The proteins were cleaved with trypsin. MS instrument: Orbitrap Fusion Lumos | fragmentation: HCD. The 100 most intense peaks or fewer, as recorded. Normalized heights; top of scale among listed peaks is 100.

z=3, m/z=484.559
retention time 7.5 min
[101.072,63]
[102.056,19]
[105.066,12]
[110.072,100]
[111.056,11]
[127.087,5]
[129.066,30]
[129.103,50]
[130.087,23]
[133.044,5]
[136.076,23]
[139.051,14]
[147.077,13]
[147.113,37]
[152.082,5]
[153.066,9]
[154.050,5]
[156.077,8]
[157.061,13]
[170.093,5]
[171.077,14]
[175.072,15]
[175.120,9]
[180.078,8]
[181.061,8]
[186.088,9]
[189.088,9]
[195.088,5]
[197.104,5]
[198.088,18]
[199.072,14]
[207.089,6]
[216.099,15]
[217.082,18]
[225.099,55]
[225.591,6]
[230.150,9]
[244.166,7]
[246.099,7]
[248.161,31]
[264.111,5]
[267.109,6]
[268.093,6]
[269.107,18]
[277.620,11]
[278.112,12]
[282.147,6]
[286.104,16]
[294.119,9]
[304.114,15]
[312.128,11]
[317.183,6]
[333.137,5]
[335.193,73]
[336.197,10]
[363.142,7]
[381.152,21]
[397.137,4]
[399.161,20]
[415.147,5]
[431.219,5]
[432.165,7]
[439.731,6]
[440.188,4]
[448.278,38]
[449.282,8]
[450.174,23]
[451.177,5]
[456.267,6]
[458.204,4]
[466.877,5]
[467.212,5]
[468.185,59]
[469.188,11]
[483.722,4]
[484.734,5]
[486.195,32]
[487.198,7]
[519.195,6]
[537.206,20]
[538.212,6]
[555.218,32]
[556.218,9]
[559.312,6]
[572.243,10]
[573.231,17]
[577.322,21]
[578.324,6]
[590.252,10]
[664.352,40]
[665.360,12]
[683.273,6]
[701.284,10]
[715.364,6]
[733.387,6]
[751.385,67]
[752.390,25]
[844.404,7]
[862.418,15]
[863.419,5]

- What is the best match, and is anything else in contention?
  {"HSSSSSQSSEISTK": "99%"}

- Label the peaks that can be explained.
  110.072,imm(H)
335.193,y3
751.385,y7
101.072,imm(Q)
468.185,b5-H2O
225.099,b2
129.103,y1-H2O
664.352,y6
448.278,y4
147.113,y1
555.218,b6-H2O
486.195,b5
248.161,y2
752.390,y7 iso1
130.087,y1-NH3
381.152,b4-H2O
577.322,y5
399.161,b4
102.056,imm(E)
217.082,internal SE
198.088,internal SQ-H2O
573.231,b6
286.104,internal SSE-H2O
862.418,y8-NH3
304.114,internal SSE
216.099,internal SQ
175.072,internal SS
199.072,internal SE-H2O
171.077,internal ST-H2O
147.077,internal SS-CO
157.061,internal SS-H2O
665.360,y6 iso1
278.112,b6-H2O^2+
312.128,b3
469.188,b5-H2O iso1
336.197,y3 iso1
701.284,b7
230.150,y2-H2O
294.119,b3-H2O
189.088,internal ST
556.218,b6-H2O iso1
449.282,y4 iso1
487.198,b5 iso1
559.312,y5-H2O
683.273,b7-H2O
207.089,b2-H2O
317.183,y3-H2O
578.324,y5 iso1
431.219,y8-H2O^2+
863.419,y8-NH3 iso1
197.104,a2
458.204,a5